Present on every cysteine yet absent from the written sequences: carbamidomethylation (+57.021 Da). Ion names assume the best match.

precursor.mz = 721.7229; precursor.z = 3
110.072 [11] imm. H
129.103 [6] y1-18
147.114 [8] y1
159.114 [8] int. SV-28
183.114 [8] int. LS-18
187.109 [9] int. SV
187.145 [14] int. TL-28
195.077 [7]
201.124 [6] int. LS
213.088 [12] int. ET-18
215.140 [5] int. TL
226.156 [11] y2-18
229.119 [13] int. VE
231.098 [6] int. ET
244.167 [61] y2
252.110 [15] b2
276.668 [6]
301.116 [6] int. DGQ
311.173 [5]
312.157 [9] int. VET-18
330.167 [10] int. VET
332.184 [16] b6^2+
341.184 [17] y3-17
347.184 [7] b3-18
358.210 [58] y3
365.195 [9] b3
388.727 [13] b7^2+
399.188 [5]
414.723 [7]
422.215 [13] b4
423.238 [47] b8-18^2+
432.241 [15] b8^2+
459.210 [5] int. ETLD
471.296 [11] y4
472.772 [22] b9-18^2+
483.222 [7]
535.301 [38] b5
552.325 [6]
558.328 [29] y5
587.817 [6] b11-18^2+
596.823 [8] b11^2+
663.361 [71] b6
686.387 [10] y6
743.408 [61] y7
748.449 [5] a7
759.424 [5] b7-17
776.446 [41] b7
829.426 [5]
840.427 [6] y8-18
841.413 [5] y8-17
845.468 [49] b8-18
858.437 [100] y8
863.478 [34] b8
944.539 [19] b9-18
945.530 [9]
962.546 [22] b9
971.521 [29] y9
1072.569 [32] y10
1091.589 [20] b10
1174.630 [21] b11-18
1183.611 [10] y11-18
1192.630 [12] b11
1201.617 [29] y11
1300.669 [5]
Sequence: HNLGLQLSVETLDGQSINPK - almost certain, 99%
Molecular formula: C93H155N27O32 | Precursor error: +6.3 ppm | Explained intensity: 95% | Bond coverage: 18 of 19 | Source protein: Bone morphogenetic protein 7 (BMP7, P18075) | Residues: 241-260 | Stretches of unproven order: H1-N2

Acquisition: The sample comes from Homo sapiens. Proteolysis was carried out with trypsin. Fragmented using HCD.